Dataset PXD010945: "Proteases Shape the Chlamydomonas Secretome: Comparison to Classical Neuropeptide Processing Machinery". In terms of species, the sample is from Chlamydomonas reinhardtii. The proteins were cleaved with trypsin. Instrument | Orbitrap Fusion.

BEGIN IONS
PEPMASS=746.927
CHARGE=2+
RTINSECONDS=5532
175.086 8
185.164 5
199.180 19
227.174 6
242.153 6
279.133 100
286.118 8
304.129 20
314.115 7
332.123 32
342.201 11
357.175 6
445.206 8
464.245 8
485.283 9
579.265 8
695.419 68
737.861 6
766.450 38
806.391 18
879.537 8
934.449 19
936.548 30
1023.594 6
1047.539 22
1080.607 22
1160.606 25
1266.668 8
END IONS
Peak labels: 485.283 y5, 695.419 y7 +PL, 766.450 y8 +A, 879.537 y9 +L, 936.548 y10 +G, 1023.594 y11 +S, 1080.607 y12 +G, 1266.668 y14 +DA, 227.174 b2 +LL, 342.201 b3 +D, 199.180 a2, 357.175 int. LDAG
Ranked matches: {"LLDAGSGLAPLPAAAR": "very strong, 99%"}
Calculated mass: 1491.8409 Da